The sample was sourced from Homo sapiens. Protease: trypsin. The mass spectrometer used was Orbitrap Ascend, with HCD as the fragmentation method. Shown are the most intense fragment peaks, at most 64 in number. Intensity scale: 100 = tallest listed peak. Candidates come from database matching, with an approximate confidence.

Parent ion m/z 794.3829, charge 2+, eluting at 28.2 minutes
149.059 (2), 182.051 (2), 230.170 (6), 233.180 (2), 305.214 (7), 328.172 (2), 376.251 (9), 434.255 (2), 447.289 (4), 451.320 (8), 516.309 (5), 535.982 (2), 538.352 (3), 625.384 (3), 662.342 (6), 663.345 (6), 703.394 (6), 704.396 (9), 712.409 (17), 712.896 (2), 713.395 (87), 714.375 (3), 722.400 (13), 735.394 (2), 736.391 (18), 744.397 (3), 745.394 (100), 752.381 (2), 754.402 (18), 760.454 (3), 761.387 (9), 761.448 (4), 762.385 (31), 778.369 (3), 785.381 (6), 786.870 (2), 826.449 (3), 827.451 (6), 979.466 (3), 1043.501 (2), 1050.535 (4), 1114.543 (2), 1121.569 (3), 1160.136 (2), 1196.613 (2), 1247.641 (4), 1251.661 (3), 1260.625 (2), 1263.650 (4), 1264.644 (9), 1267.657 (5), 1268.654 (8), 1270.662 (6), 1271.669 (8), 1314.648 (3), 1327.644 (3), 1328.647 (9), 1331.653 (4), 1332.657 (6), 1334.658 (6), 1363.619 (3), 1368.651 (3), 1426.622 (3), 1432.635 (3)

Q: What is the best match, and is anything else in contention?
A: [TMTpro]-AAS[Phospho]M[Oxidation]DSSSK[TMTpro]
Confidence in the match: 99%
Next best: none

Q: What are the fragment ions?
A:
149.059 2 unknown
182.051 2 unknown
230.170 6 unknown
233.180 2 unknown
305.214 7 whole tag
328.172 2 unknown
376.251 9 b1
434.255 2 unknown
447.289 4 b2
451.320 8 y1
516.309 5 b3-H3PO4
535.982 2 unknown
538.352 3 y2
625.384 3 y3
662.342 6 unknown
663.345 6 b4-H3PO4
703.394 6 unknown
704.396 9 unknown
712.409 17 unknown
712.896 2 unknown
713.395 87 unknown
714.375 3 unknown
722.400 13 unknown
735.394 2 unknown
736.391 18 unknown
744.397 3 unknown
745.394 100 precursor-H3PO4++
752.381 2 unknown
754.402 18 unknown
760.454 3 unknown
761.387 9 unknown
761.448 4 unknown
762.385 31 precursor-CH4SO++
778.369 3 b5-H3PO4
785.381 6 precursor-H2O++
786.870 2 unknown
826.449 3 unknown
827.451 6 y5
979.466 3 unknown
1043.501 2 y7-H3PO4
1050.535 4 unknown
1114.543 2 y8-H3PO4
1121.569 3 unknown
1160.136 2 unknown
1196.613 2 unknown
1247.641 4 unknown
1251.661 3 unknown
1260.625 2 unknown
1263.650 4 unknown
1264.644 9 unknown
1267.657 5 unknown
1268.654 8 unknown
1270.662 6 unknown
1271.669 8 unknown
1314.648 3 unknown
1327.644 3 unknown
1328.647 9 unknown
1331.653 4 unknown
1332.657 6 unknown
1334.658 6 unknown
1363.619 3 unknown
1368.651 3 unknown
1426.622 3 unknown
1432.635 3 unknown

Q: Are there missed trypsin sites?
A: Missed cleavages: none.